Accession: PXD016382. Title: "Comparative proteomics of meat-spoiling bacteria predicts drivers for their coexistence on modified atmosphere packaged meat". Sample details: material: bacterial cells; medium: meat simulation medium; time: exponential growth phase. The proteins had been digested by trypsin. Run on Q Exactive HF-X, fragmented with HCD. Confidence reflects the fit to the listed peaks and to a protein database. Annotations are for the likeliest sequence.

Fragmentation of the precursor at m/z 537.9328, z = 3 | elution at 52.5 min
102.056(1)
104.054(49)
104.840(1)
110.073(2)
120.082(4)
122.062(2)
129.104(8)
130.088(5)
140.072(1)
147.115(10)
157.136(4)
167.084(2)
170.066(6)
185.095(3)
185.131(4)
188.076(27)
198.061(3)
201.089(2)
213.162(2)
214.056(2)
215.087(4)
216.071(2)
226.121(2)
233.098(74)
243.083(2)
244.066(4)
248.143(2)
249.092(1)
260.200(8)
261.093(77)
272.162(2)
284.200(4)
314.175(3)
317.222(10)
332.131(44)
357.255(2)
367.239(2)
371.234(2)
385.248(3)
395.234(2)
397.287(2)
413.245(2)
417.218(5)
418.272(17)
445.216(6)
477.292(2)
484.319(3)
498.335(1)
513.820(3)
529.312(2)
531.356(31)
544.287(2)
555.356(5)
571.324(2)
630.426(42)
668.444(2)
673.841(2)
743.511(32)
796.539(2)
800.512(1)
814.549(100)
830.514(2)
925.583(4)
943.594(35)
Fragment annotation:
147.115,y1+
260.200,y2+
249.092,b2+
129.104,y1-H2O+
130.088,y1-NH3+
673.841,y10-NH3++
104.054,immonium M
110.073,immonium H
120.082,immonium F
Top candidate: TM(ox)QWLHNYFDLK (prob. 0.90)
PTMs: oxidation on M2
Molecular formula: C75H106N18O20S
Theoretical neutral mass: 1610.7551 Da
Error: +13.3 ppm
Bonds covered: 3 of 11
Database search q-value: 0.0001